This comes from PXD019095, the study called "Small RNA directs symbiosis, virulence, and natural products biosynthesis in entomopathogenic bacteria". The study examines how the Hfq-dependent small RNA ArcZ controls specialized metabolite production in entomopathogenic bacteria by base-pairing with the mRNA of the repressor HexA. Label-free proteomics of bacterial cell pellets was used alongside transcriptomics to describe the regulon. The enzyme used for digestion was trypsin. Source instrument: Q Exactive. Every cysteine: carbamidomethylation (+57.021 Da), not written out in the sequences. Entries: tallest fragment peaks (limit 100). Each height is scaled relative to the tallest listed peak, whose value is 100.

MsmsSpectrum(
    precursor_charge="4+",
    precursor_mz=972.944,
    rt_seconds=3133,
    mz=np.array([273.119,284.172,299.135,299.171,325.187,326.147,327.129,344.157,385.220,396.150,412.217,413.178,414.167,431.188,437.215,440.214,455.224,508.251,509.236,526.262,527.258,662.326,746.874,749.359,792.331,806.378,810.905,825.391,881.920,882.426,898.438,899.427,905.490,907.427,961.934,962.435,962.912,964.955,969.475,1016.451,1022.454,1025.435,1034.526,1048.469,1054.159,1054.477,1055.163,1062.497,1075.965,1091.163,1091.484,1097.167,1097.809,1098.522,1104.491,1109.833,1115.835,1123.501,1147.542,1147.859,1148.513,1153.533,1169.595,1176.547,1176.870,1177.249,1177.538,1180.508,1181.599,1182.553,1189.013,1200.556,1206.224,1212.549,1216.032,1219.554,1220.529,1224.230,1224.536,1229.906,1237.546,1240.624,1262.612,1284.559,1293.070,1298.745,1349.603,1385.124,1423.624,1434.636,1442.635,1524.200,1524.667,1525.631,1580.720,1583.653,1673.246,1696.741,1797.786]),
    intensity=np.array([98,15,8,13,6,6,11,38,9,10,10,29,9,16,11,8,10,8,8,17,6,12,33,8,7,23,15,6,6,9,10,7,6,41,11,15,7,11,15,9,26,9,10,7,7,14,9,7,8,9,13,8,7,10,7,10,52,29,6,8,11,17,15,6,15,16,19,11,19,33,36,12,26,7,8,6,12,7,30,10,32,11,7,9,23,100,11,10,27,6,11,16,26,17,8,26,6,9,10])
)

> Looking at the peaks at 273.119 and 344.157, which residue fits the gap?
Gap 71.038: alanine (A), residue mass 71.037.

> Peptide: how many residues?
36 residues in total.

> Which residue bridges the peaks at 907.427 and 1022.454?
The match is aspartate (D): gap 115.027, residue mass 115.027.

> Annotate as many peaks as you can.
273.119: b3; 284.172: y2; 299.171: int(IGQ); 326.147: b4-18; 327.129: b4-17; 344.157: b4; 385.220: y3; 414.167: b5-17; 431.188: b5; 437.215: int(DALH); 526.262: b6-18; 527.258: b6-18 isotope; 662.326: y6; 749.359: y7; 792.331: y14^2+; 806.378: y8; 907.427: y9; 1016.451: y27^3+; 1022.454: y10; 1025.435: y18^2+; 1075.965: y19^2+; 1115.835: y30^3+; 1123.501: y11; 1180.508: y21-17^2+; 1189.013: y21^2+; 1206.224: y33^3+; 1220.529: y12-17; 1224.536: y22^2+; 1229.906: y34^3+; 1237.546: y12; 1284.559: y23-17^2+; 1293.070: y23^2+; 1349.603: y24^2+; 1385.124: y25^2+; 1423.624: y13; 1442.635: y26^2+; 1580.720: y28^2+; 1583.653: y14; 1673.246: y30^2+; 1696.741: y15; 1797.786: y16

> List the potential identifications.
1. NSAASIGQLYDALHAPETHDTLCWNTDTGSGGYTHK | near certain

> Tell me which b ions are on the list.
b3, b4 and b5.

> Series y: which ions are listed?
y2, y3, y6, y7, y8, y9, y10, y11, y12, y13, y14, y15, y16, y18, y19, y21, y22, y23, y24, y25, y26, y27, y28, y30, y33 and y34.